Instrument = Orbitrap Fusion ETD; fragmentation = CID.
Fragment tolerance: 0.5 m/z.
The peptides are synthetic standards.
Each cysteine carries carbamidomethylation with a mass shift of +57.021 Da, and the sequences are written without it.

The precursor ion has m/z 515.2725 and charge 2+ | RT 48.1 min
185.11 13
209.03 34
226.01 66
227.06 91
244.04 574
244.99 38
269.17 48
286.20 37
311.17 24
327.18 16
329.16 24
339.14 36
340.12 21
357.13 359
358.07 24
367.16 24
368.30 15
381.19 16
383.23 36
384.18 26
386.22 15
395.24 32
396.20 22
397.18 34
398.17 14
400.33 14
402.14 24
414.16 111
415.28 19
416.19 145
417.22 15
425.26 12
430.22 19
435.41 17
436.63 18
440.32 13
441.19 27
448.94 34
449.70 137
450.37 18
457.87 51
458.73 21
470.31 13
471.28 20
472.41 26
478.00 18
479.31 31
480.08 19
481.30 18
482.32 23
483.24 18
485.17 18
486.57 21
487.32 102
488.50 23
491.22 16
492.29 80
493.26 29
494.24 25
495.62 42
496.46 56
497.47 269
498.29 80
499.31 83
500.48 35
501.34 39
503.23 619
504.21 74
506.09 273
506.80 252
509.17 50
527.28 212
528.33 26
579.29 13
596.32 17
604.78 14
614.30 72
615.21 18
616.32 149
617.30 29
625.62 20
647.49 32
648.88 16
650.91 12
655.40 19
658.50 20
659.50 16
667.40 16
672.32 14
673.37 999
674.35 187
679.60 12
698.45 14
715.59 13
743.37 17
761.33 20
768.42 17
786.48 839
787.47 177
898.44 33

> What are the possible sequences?
DQLGLSFHL [99%]

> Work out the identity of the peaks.
226.01 (b2-H2O) | 227.06 (b2-NH3) | 244.04 (b2) | 269.17 (y2) | 329.16 (a3) | 339.14 (b3-H2O) | 357.13 (b3) | 358.07 (b3 iso1) | 397.18 (b4-NH3) | 414.16 (b4) | 415.28 (b4 iso1) | 416.19 (y3) | 417.22 (y3 iso1) | 449.70 (b8(2+)) | 499.31 (a5) | 503.23 (y4) | 504.21 (y4 iso1) | 506.09 (prec-H2O(2+)) | 509.17 (b5-H2O) | 527.28 (b5) | 528.33 (b5 iso1) | 614.30 (b6) | 615.21 (b6 iso1) | 616.32 (y5) | 617.30 (y5 iso1) | 673.37 (y6) | 674.35 (y6 iso1) | 761.33 (b7) | 786.48 (y7) | 787.47 (y7 iso1) | 898.44 (b8)

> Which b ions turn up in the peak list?
b2, b3, b4, b5, b6, b7 and b8.

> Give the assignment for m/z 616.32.
The annotation at m/z 616.32 is y5, which stands for the last 5 residues (LSFHL), charge 1+.

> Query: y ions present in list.
y2, y3, y4, y5, y6 and y7.

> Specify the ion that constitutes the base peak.
For m/z 673.37, the assignment is y6: the last 6 residues (GLSFHL), charge 1+.